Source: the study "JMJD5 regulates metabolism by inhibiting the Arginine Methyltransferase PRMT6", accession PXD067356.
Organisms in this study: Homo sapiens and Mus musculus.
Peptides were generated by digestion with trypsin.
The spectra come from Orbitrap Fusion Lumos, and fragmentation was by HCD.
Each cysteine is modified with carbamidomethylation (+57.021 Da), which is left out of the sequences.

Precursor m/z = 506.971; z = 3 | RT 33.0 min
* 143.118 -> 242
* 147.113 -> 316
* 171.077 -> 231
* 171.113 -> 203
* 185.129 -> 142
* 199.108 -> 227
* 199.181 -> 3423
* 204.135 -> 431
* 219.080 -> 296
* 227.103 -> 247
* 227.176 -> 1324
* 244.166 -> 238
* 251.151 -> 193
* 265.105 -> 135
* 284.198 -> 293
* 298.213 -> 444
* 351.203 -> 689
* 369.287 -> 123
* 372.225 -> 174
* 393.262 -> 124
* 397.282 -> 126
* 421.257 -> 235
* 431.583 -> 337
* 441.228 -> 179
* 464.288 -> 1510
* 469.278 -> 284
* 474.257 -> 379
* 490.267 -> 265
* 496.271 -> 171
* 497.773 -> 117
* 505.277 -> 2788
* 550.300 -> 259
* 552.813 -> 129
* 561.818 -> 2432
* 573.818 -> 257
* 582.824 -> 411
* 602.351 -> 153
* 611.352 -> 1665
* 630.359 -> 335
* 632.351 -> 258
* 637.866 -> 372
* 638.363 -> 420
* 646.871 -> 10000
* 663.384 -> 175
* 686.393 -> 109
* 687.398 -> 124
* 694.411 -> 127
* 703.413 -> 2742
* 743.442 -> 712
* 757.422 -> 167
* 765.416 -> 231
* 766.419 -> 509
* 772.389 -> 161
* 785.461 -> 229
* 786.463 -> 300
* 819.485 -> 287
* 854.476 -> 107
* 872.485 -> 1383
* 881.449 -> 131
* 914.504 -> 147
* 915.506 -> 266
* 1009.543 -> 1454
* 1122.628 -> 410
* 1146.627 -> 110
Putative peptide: LLAVIHELRPTEK - 0.99
Molecular formula: C69H119N19O19
Matched intensity: 80%
Bond coverage: 10 of 12
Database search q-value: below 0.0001
Order not shown by the fragments: P10-E12
Fragment assignments: 147.113 = y1 +K, 474.257 = y4 +PTE, 630.359 = y5 +R, 743.442 = y6 +L, 372.225 = y6^2+, 872.485 = y7 +E, 1009.543 = y8 +H, 505.277 = y8^2+, 1122.628 = y9 +I, 561.818 = y9^2+, 611.352 = y10^2+ +V, 646.871 = y11^2+ +A, 431.583 = y11^3+, 703.413 = y12^2+ +L, 469.278 = y12^3+, 227.176 = b2 +LL, 298.213 = b3 +A, 397.282 = b4 +V, 854.476 = y7-H2O, 496.271 = y8-H2O^2+, 552.813 = y9-H2O^2+, 602.351 = y10-H2O^2+, 637.866 = y11-H2O^2+, 638.363 = y11-NH3^2+, 694.411 = y12-H2O^2+, 199.181 = a2, 369.287 = a4, 143.118 = internal AV-CO, 171.113 = internal AV, 185.129 = internal LA, 199.108 = internal PT, 251.151 = internal IH, 284.198 = internal LAV, 421.257 = internal AVIH